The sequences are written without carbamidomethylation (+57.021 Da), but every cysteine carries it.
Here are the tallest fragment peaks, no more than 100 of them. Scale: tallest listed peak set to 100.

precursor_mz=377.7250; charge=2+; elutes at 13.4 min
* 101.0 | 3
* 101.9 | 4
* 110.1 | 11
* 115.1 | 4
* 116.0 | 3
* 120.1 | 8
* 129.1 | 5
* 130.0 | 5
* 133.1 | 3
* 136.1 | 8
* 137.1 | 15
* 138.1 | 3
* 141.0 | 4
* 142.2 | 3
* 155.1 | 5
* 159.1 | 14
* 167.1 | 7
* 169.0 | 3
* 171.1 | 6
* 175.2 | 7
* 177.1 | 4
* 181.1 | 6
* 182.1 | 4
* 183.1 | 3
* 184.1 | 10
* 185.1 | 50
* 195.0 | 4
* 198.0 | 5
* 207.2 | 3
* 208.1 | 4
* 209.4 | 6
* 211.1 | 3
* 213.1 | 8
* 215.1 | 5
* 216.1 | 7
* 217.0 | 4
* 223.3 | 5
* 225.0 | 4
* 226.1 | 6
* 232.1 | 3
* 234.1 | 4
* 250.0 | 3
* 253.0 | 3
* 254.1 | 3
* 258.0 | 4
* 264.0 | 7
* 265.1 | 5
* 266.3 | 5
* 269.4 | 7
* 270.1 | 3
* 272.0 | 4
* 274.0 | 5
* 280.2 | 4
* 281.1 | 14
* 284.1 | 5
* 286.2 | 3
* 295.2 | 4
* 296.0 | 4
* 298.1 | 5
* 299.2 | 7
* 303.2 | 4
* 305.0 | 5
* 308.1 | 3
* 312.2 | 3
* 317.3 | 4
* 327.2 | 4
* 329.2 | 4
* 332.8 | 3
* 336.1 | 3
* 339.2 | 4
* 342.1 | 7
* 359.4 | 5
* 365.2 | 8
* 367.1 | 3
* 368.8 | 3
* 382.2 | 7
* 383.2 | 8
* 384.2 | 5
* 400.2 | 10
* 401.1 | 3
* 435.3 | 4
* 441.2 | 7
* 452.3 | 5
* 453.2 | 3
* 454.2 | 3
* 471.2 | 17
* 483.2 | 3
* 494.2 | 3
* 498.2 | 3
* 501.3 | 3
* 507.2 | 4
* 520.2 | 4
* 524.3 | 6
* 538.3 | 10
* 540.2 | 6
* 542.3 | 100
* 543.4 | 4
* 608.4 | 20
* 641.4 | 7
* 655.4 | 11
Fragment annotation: 185.1 y1 +R[Label:13C(6)15N(4)], 299.2 y2 +N, 400.2 y3 +T, 471.2 y4 +A, 542.3 y5 +A, 655.4 y6 +I, 213.1 b2 +VI, 281.1 y2-H2O, 383.2 y3-NH3, 524.3 y5-H2O, 401.1 y3 isotope, 543.4 y5 isotope
Possible sequences:
* VIAATNR[Label:13C(6)15N(4)] (prob. 99%)
Mods: a heavy SILAC label on R7
Chemical formula: C25[13C]6H57N7[15N]4O10
Precursor mass error: -2.4 ppm
Cleavages seen: 6 of 6
Protein: 26S proteasome regulatory subunit 6A (PSMC3, P17980)
Protein positions: 328-334
Protein's organism: Homo sapiens
Measured neutral mass: 753.435 Da
Order not fixed by the main ion series: none

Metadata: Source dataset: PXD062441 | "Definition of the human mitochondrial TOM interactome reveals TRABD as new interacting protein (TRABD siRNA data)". The sample was taken from Homo sapiens. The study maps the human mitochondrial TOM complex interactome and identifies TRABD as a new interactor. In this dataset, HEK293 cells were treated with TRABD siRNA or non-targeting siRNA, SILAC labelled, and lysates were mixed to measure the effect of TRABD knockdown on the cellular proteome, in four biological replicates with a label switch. Digestion: trypsin. Note that the data were acquired on Orbitrap Ascend with HCD fragmentation. The fragment scans are low resolution (about ±0.5 m/z).